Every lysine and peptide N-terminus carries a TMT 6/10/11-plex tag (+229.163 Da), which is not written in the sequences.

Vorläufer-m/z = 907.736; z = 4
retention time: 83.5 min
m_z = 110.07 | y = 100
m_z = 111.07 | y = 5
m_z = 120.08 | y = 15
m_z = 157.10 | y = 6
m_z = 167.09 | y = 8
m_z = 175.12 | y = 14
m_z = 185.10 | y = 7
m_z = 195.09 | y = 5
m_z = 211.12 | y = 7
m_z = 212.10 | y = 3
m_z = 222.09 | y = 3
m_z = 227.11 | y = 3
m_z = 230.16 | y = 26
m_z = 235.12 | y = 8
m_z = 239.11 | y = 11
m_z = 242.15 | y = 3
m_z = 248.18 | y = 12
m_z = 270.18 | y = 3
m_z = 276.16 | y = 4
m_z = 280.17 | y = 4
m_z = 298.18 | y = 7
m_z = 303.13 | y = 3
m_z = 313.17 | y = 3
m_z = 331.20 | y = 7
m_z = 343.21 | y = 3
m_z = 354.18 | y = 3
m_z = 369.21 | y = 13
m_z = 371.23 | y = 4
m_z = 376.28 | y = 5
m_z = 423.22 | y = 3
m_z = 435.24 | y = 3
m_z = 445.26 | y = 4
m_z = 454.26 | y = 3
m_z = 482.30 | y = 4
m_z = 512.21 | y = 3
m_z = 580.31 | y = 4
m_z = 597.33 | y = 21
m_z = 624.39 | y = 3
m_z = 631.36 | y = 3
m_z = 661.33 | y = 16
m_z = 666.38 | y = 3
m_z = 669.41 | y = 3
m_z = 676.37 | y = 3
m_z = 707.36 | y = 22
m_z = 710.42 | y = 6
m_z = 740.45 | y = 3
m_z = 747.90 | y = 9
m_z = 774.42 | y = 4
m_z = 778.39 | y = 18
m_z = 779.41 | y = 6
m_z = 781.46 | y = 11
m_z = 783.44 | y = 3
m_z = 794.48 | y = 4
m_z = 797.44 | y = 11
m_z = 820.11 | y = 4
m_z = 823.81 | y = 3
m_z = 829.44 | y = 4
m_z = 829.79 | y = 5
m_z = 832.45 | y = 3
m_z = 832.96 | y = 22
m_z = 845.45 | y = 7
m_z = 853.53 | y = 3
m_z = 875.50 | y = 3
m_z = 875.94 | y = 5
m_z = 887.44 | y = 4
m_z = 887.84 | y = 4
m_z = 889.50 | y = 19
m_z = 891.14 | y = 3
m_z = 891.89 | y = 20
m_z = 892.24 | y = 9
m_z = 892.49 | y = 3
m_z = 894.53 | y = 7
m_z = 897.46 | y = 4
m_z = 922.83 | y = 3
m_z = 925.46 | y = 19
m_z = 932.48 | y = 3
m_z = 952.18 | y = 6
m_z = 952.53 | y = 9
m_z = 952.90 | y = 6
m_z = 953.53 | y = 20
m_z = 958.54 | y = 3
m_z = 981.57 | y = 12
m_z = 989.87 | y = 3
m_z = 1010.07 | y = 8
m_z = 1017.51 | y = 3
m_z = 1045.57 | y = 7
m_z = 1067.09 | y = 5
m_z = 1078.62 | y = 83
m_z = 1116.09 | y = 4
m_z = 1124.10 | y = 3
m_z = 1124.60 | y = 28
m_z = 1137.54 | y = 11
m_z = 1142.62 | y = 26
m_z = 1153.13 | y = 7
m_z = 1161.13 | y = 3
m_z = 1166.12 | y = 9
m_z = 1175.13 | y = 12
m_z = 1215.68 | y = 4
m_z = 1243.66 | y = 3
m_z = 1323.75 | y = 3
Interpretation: TNFDAFPDKVAIQLNDTHPSLAIPELM[Oxidation]R [secure]
Elemental formula: C157[13C]8H261N39[15N]2O48S | Theoretical neutral mass: 3626.9172 Da | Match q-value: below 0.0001 | Measured neutral mass: 3626.915 Da | Order not shown by the fragments: T1-N2, F3-D4, P7-D8, P24-E25, L26-M27
Peak annotations:
- imm. H, 110.07
- imm. F, 120.08
- y1, 175.12
- int(TH-CO), 211.12
- int(HP), 235.12
- int(TH), 239.11
- int(PSL-H2O), 280.17
- int(PSL), 298.18
- int(PSLA), 369.21
- y3, 435.24
- b2, 445.26
- int(PSLAI), 482.30
- y5-CH4SO, 597.33
- y5, 661.33
- int(PDKV), 669.41
- b4, 707.36
- y6-CH4SO, 710.42
- int(PDKVA), 740.45
- b9^2, 747.90
- y6, 774.42
- b5, 778.39
- y7-CH4SO, 781.46
- b10^2, 797.44
- b18^3, 829.44
- b11^2, 832.96
- y7, 845.45
- b12^2, 889.50
- a6, 897.46
- b6, 925.46
- b22^3, 952.18
- b13^2, 953.53
- y8, 958.54
- y9-CH4SO, 981.57
- b23^3, 989.87
- b14^2, 1010.07
- y9, 1045.57
- b15^2, 1067.09
- y10-CH4SO, 1078.62
- b16-NH3^2, 1116.09
- b16^2, 1124.60
- b8, 1137.54
- y10, 1142.62
- b17-H2O^2, 1166.12
- b17^2, 1175.13
- y11-CH4SO, 1215.68
- b18^2, 1243.66

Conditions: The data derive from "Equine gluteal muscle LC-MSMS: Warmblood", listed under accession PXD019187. Species sampled: Equus caballus. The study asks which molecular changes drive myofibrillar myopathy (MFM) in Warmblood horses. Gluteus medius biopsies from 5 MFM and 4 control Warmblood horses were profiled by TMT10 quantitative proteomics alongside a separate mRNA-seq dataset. Sample details: strain: Warmblood; material: gluteus medius muscle; mixed groups: myofibrillar myopathy and control horses in one TMT10 set; extract: RIPA buffer protein extract, tryptic peptides. The peptides come from proteins digested with trypsin. The data come from Q Exactive HF.